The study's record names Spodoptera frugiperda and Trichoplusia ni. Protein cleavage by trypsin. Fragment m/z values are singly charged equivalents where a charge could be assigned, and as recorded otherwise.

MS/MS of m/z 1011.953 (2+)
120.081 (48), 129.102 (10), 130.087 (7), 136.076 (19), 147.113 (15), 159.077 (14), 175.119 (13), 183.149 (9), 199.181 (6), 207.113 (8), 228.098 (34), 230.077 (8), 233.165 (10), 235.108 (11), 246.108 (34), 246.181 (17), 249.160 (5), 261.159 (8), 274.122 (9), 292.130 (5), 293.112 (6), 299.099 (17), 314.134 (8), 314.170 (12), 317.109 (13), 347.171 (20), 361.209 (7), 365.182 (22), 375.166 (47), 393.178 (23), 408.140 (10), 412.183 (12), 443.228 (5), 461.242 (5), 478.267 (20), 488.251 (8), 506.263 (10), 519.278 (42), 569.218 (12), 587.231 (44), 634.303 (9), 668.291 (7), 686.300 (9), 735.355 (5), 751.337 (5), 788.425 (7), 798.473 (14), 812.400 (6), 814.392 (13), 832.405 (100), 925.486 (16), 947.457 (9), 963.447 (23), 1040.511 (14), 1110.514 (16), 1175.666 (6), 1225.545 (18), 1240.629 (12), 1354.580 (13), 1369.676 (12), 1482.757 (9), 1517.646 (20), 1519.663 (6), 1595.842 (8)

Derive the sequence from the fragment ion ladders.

The neutral mass calculated from the precursor m/z 1011.953 and charge 2+ is 2021.891 Da.

y ladder as read from the C-terminus, with water plus a proton (19.018) as the base:
y1 147.113: +128.095 = K
y2 246.181: +99.068 = V
y3 361.209: +115.028 = D
y5 519.278: +158.069 = possibly A + S, or G + T (order not shown)
y6 634.303: +115.025 = D
y7 735.355: +101.052 = T
y8 832.405: +97.050 = P
y9 963.447: +131.042 = M
y10 1110.514: +147.067 = F
y11 1225.545: +115.031 = D
y12 1354.580: +129.035 = E
y13 1517.646: +163.066 = Y
What remains between the final y ion and the whole peptide (MH+)? 505.25 = an open gap

b series, N-terminal residue first, counted from a proton (1.007):
b2 159.077: +158.070 = possibly A + S, or G + T (order not shown)
b3 246.108: +87.031 = S
b4 393.178: +147.070 = F
b5 506.263: +113.085 = L/I

What the steps support is <gap 158.070>SFLYEDFMPTD<gap 158.069>DVK; they leave the rest open. Read L as L or I.

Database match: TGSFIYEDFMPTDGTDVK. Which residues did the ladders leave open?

158.070 = TG (calculated 158.069)
158.069 = GT (calculated 158.069)
Calculated mass 2021.893 Da; observed 2021.891 Da.

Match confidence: very strong
Ions assigned: 120.081 -> Imm-F | 129.102 -> y1-H2O | 130.087 -> y1-NH3 | 136.076 -> Imm-Y | 147.113 -> y1 | 159.077 -> b2 | 207.113 -> internal SF-CO | 228.098 -> b3-H2O | 233.165 -> internal FI-CO | 235.108 -> internal SF | 246.108 -> b3 | 246.181 -> y2 | 261.159 -> internal FI | 292.130 -> internal GSF | 293.112 -> internal YE | 314.134 -> internal PTD | 361.209 -> y3 | 365.182 -> a4 | 375.166 -> b4-H2O | 393.178 -> b4 | 408.140 -> internal YED | 478.267 -> a5 | 488.251 -> b5-H2O | 506.263 -> b5 | 519.278 -> y5 | 587.231 -> internal PTDGTD | 634.303 -> y6 | 735.355 -> y7 | 814.392 -> y8-H2O | 832.405 -> y8 | 963.447 -> y9 | 1110.514 -> y10 | 1225.545 -> y11 | 1354.580 -> y12 | 1517.646 -> y13